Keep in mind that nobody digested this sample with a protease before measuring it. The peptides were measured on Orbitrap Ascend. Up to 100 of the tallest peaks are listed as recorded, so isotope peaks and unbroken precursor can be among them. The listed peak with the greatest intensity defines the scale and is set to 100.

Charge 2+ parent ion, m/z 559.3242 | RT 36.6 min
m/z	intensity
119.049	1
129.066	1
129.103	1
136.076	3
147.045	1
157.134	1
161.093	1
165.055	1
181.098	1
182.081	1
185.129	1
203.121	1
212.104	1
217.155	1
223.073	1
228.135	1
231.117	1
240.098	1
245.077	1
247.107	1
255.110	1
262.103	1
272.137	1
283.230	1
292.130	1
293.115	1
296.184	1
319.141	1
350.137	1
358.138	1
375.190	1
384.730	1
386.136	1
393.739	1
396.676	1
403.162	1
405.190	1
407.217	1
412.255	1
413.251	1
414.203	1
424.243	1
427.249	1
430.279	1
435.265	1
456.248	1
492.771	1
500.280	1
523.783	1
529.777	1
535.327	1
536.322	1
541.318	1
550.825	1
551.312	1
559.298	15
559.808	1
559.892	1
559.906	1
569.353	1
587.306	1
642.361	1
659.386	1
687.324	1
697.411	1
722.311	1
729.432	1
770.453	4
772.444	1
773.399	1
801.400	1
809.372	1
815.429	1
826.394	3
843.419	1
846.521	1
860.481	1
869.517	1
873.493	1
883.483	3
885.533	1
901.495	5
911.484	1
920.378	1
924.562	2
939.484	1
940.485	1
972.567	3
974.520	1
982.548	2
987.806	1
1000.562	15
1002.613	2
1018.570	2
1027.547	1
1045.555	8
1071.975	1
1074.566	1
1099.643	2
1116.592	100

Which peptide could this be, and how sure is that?
DRLKEKMVV 0.99

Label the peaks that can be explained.
- y2, 217.155
- b2-NH3, 255.110
- b2, 272.137
- b5, 642.361
- b6, 770.453
- y7, 846.521
- a7, 873.493
- b7-H2O, 883.483
- b7, 901.495
- a8, 972.567
- b8-H2O, 982.548
- b8, 1000.562
- y8, 1002.613

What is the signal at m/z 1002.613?
Peak m/z 1002.613 -> y8: the last 8 residues (RLKEKMVV), charge 1+.